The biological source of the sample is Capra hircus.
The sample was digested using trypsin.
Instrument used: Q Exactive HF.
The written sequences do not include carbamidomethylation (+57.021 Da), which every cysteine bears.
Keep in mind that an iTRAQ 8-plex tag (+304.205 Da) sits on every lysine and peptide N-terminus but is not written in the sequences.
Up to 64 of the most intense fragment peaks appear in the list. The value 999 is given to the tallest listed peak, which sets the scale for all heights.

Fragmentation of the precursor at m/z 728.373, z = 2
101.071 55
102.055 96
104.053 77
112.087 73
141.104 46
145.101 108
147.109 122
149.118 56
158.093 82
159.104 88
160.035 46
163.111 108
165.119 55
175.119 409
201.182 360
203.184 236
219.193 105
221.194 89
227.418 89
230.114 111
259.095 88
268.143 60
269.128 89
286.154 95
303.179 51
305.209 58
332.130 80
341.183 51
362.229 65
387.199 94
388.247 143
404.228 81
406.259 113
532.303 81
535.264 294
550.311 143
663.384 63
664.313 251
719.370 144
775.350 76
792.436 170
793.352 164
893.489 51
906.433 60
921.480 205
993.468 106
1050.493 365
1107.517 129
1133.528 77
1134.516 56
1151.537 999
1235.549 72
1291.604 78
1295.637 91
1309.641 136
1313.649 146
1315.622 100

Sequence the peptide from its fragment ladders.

The precursor's neutral mass is 1454.731 Da, given m/z 728.373 and charge 2+.

y ladder, read from the C-terminal end, beginning with water plus a proton (19.018):
y1 175.119: +156.101 = R
y2 303.179: +128.060 = Q
y3 404.228: +101.049 = T
y4 535.264: +131.036 = M
y5 664.313: +129.049 = E
y6 793.352: +129.039 = E
y7 906.433: +113.081 = L/I
y8 993.468: +87.035 = S
y9 1050.493: +57.025 = G
Step from the final y ion to the whole peptide (MH+): 405.25 = T with the terminal +304.21

b series (read from the N-terminus; start 1.007, a proton):
b1 406.259: +405.252 = T with the terminal +304.21
b3 550.311: +144.052 = perhaps G + S (order unknown)
b5 792.436: +242.125 = perhaps E + L/I (order unknown)
b6 921.480: +129.044 = E

Peptide match TGSLEEMTQR; calc. mass 1454.734 Da. The steps do not tell L from I, so the letters chosen there are not shown by the ladders.

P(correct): 99%
Fragment assignments: 101.071: imm. Q | 102.055: imm. E | 104.053: imm. M | 112.087: imm. R-NH3 | 158.093: y1-NH3 | 175.119: y1 | 230.114: int(TQ) | 259.095: int(EE) | 286.154: y2-NH3 | 303.179: y2 | 387.199: y3-NH3 | 404.228: y3 | 406.259: b1 | 532.303: b3-H2O | 535.264: y4 | 550.311: b3 | 664.313: y5 | 719.370: parent-H2O++ | 775.350: y6-H2O | 792.436: b5 | 793.352: y6 | 893.489: a6 | 906.433: y7 | 921.480: b6 | 993.468: y8 | 1050.493: y9